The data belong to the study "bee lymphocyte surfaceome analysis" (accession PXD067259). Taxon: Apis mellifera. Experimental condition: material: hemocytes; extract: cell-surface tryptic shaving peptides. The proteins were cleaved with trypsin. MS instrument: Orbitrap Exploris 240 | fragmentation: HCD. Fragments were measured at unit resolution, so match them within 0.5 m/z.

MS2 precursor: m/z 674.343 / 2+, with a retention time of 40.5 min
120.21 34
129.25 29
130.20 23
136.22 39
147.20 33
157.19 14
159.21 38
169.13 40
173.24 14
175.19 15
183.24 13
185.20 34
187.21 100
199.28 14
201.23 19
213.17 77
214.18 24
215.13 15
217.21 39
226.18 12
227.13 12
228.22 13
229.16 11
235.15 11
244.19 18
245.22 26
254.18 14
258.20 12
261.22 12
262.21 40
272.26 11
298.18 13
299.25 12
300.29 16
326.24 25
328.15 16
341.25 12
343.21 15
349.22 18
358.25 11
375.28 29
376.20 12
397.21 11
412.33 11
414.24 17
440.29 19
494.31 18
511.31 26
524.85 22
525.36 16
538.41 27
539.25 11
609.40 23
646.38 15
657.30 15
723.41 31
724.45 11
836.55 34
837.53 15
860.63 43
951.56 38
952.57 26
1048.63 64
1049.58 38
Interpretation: EGLPDLNAYLDK
Estimated confidence: secure
Formula: C60H94N14O21; Share of listed intensity explained: 53%; Backbone bonds with an ion: 10 of 11; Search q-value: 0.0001; Measured neutral mass: 1346.671 Da
Identified fragments: y1-H2O at 129.25; Y immonium at 136.22; y1 at 147.20; a2 at 159.21; b2-H2O at 169.13; b2 at 187.21; y2-H2O at 244.19; y2-NH3 at 245.22; y2 at 262.21; a3 at 272.26; b3 at 300.29; y3-NH3 at 358.25; y3 at 375.28; b4 at 397.21; b5-H2O at 494.31; y9++ at 524.85; y4 at 538.41; y4 M+1 at 539.25; y5 at 609.40; y6 at 723.41; y6 M+1 at 724.45; y7 at 836.55; y7 M+1 at 837.53; y8 at 951.56; y8 M+1 at 952.57; y9 at 1048.63; y9 M+1 at 1049.58